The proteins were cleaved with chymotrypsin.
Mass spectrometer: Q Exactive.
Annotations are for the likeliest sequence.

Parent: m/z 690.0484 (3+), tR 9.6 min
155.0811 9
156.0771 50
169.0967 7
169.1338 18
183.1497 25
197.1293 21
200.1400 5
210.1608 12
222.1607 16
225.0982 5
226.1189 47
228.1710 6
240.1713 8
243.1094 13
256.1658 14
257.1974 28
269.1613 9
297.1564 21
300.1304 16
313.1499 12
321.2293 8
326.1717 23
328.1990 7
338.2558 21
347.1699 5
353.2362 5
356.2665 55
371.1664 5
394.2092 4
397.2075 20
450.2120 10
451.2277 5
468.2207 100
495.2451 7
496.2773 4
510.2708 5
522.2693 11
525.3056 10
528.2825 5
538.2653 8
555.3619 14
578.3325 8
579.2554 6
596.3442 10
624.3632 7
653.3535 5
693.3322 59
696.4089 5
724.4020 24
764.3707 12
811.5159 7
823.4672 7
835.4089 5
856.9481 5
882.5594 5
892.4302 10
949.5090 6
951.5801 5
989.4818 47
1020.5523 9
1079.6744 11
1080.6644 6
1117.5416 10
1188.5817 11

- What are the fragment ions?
    156.0771 y(1)
  243.1094 y(2)
  300.1304 y(3)
  371.1664 y(4)
  468.2207 y(5)
  693.3322 y(7)
  347.1699 y(7)(2+)
  764.3707 y(8)
  835.4089 y(9)
  892.4302 y(10)
  989.4818 y(11)
  495.2451 y(11)(2+)
  1117.5416 y(13)
  1188.5817 y(14)
  856.9481 y(19)(2+)
  257.1974 b(2)
  356.2665 b(3)
  225.0982 y(2)-H2O
  450.2120 y(5)-H2O
  579.2554 y(6)-NH3
  240.1713 b(2)-NH3
  338.2558 b(3)-H2O
  155.0811 PG internal
  169.0967 AP internal
  169.1338 VP-CO internal
  197.1293 VP internal
  200.1400 AK internal
  226.1189 PQ internal
  228.1710 KV internal
  297.1564 APQ internal
  313.1499 PAGS internal
  326.1717 PVE internal
  328.1990 AKAG internal
  394.2092 APQP internal
  397.2075 PVEA internal
  451.2277 PQPAG internal
  522.2693 PGAAPQ internal
  525.3056 PVEAK internal
  538.2653 PQPAGS internal
  596.3442 PVEAKA internal

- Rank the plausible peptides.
  KKVPVEAKAGAPGAAPQPAGSH, secure, 99%

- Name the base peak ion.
  m/z 468.2207 is identified as y(5), representing the last 5 residues (PAGSH), charge 1+.

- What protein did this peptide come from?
  Cytochrome ubiquinol oxidase subunit I (NITMOv2_3643, A0A0K2GGF2), residues 613 to 634.